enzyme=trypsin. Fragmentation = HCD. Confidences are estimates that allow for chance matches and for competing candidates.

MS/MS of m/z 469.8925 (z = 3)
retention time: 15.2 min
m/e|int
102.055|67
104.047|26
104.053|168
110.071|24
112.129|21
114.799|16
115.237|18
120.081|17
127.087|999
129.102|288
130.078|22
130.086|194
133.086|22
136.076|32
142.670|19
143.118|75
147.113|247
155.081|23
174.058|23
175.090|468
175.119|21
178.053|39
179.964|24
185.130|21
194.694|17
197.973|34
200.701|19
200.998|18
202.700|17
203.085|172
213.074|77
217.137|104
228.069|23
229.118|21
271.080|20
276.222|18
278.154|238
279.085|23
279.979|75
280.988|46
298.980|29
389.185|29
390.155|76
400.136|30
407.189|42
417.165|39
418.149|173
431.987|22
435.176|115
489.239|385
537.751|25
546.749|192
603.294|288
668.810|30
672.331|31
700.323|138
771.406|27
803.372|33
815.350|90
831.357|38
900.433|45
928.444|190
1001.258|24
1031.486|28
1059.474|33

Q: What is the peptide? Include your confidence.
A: AMIDSRTPEEMK - very high

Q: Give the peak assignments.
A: 102.055 [imm(E)], 104.053 [imm(M)], 129.102 [y1-H2O], 130.086 [y1-NH3], 147.113 [y1], 175.090 [a2], 203.085 [b2], 229.118 [ID internal], 278.154 [y2], 389.185 [y3-H2O], 407.189 [y3], 489.239 [y8 2+], 537.751 [y9-H2O 2+], 546.749 [y9 2+], 603.294 [y10 2+], 668.810 [y11 2+]

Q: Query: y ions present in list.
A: y1, y2, y3, y8, y9, y10 and y11.

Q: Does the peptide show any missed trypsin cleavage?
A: The missed-cleavage count is 1, with no cut after R6.

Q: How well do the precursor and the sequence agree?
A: That is an error of +1.6 ppm, since the calculated m/z is 469.8917.